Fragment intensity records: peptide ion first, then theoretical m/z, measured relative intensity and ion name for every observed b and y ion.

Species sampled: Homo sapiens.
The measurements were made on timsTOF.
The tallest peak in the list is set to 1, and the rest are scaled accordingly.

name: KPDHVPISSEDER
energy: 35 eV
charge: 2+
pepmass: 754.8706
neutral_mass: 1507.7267
x: [226.155, 304.162, 341.182, 478.241, 932.432, 722.295, 1168.559, 577.309, 1205.580]
rel: [1.000, 0.689, 0.664, 0.664, 0.496, 0.462, 0.437, 0.353, 0.252]
ion: ["b2", "y2", "b3", "b4", "y8", "y6", "y10", "b5", "b11"]

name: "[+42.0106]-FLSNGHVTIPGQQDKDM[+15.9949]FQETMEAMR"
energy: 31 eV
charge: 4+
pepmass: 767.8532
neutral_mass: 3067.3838
x: [369.667, 832.923, 1037.489, 898.442, 738.327, 963.954, 1085.982, 506.239, 637.280, 1216.563, 867.370, 995.428, 952.403, 377.197]
rel: [1.000, 0.979, 0.801, 0.695, 0.638, 0.603, 0.496, 0.489, 0.482, 0.461, 0.426, 0.411, 0.220, 0.206]
ion: ["y6²⁺", "b15²⁺", "b18²⁺", "b8", "y6", "b17²⁺", "y18²⁺", "y4", "y5", "b21²⁺", "y7", "y8", "y15²⁺", "y3"]

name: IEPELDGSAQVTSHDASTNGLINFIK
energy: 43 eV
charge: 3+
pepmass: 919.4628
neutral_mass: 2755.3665
x: [1257.627, 1088.037, 1144.579, 340.187, 1002.013, 922.979, 958.497, 521.308, 858.949, 1030.524, 469.229, 809.415, 804.498, 1249.096, 553.814, 715.375, 1209.101, 1322.148, 1019.588, 582.313, 1429.743, 790.365, 912.431, 918.541, 1617.823, 697.340, 1240.606, 1516.775, 243.134, 1106.620, 758.891, 1177.658, 1292.684, 754.362, 1139.558, 407.265, 634.392, 1305.638, 747.476, 841.394]
rel: [1.000, 0.490, 0.462, 0.428, 0.314, 0.241, 0.230, 0.229, 0.217, 0.193, 0.182, 0.182, 0.180, 0.156, 0.150, 0.144, 0.141, 0.122, 0.114, 0.113, 0.110, 0.101, 0.099, 0.098, 0.090, 0.087, 0.087, 0.086, 0.084, 0.083, 0.081, 0.081, 0.081, 0.072, 0.066, 0.062, 0.047, 0.047, 0.044, 0.038]
ion: ["y24²⁺", "y21²⁺", "y22²⁺", "b3", "y19²⁺", "y17²⁺", "y18²⁺", "y4", "y16²⁺", "y20²⁺", "b4", "y15²⁺", "y7", "b24²⁺", "y10²⁺", "y13²⁺", "y23²⁺", "y25²⁺", "y9", "b5", "y13", "b15²⁺", "b9", "y8", "y15", "b6", "b12", "y14", "b2", "y10", "y14²⁺", "y11", "y12", "b7", "b11", "y3", "y5", "b25²⁺", "y6", "b8"]

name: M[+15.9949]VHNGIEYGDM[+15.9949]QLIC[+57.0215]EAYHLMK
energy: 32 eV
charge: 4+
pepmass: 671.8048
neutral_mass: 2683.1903
x: [691.360, 639.323, 566.740, 1008.947, 555.234, 391.237, 944.426, 668.318, 891.439, 1277.638, 797.361, 834.383, 528.296]
rel: [1.000, 0.942, 0.910, 0.705, 0.656, 0.647, 0.574, 0.484, 0.475, 0.475, 0.451, 0.410, 0.254]
ion: ["y5", "y10²⁺", "b10²⁺", "y16²⁺", "b5", "y3", "y15²⁺", "b6", "y7", "y10", "b7", "y13²⁺", "y4"]

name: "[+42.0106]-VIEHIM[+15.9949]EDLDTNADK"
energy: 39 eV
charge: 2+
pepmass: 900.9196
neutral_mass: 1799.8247
x: [548.267, 1280.568, 663.294, 1025.461, 1020.448, 776.378, 891.405]
rel: [1.000, 0.862, 0.816, 0.816, 0.707, 0.679, 0.504]
ion: ["y5", "y11", "y6", "b8", "y9", "y7", "y8"]

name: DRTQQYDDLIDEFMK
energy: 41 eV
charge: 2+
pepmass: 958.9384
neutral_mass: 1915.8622
x: [907.390, 373.183, 425.222, 669.291, 278.153, 1363.612, 895.459, 1022.417, 1010.486, 1416.635, 1492.655, 554.264, 629.300]
rel: [1.000, 0.961, 0.941, 0.843, 0.765, 0.696, 0.598, 0.598, 0.569, 0.451, 0.451, 0.441, 0.412]
ion: ["b7", "b3", "y3", "y5", "y2", "b11", "y7", "b8", "y8", "y11", "b12", "y4", "b5"]